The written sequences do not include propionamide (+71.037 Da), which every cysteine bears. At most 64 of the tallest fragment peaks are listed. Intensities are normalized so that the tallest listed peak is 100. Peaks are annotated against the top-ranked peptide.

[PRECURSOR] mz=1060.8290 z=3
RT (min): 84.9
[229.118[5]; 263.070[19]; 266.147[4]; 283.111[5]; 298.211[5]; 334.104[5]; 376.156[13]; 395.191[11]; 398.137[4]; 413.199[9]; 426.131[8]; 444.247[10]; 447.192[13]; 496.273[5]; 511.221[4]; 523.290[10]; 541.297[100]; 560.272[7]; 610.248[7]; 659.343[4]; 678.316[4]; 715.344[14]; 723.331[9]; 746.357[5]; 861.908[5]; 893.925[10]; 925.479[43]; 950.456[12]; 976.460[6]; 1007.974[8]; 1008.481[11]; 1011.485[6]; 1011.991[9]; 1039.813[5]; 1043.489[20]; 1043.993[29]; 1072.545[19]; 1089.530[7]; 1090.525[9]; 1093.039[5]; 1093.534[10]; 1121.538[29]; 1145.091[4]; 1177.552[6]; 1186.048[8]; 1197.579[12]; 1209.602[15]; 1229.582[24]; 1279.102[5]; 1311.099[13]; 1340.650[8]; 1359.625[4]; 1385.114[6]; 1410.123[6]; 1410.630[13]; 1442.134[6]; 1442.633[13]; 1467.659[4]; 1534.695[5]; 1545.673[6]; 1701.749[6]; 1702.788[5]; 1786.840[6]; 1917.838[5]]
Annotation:
444.247  y(4)
541.297  y(5) +P
715.344  y(6) +C
925.479  y(8) +PL
1072.545  y(9) +F
1209.602  y(10) +H
1340.650  y(11) +M
1786.840  y(15)
893.925  y(15)²⁺
950.456  y(16)²⁺ +L
1007.974  y(17)²⁺ +D
1043.489  y(18)²⁺ +A
1093.039  y(19)²⁺ +V
1121.538  y(20)²⁺ +G
1186.048  y(21)²⁺ +E
1229.582  y(22)²⁺ +S
1311.099  y(23)²⁺ +Y
1442.134  y(25)²⁺ +DM[Oxidation]
298.211  b(3) +ALI
560.272  b(5) +DM[Oxidation]
723.331  b(6) +Y
523.290  y(5)-H2O
1089.530  y(20)-CH4SO²⁺
1177.552  y(21)-NH3²⁺
1197.579  y(22)-CH4SO²⁺
1279.102  y(23)-CH4SO²⁺
496.273  b(5)-CH4SO
659.343  b(6)-CH4SO
229.118  internal ID
263.070  internal DM[Oxidation]
266.147  internal PPA
334.104  internal GEM[Oxidation]
395.191  internal PPAE
398.137  internal M[Oxidation]YS
426.131  internal DM[Oxidation]Y
447.192  internal LGEM[Oxidation]
1008.481  y(17)²⁺ M+1
1043.993  y(18)²⁺ M+1
1093.534  y(19)²⁺ M+1
1442.633  y(25)²⁺ M+1
Interpretation: ALIDM[Oxidation]YSEGVADLGEM[Oxidation]IMHFPLCPPAEK, probable
Modifications: oxidation on M5 and oxidation on M16; Molecular formula: C140H218N32O44S4; Theoretical neutral mass: 3179.4688 Da; Bond coverage: 17 of 27; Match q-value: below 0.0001; Protein: Glutathione S-transferase A1 (GSTA1, Q28035); Stretches of unproven order: A1-I3, D4-M5, G14-I17, P21-L22, P25-K28

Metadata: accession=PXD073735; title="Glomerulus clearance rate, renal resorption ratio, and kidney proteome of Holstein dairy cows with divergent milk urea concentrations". The sample was taken from Bos taurus. Conditions of this sample: strain: German Holstein; material: kidney cortex and medulla; medium: total mixed ration, 15% crude protein. The protein sample was treated with trypsin for digestion. MS instrument: Q Exactive HF.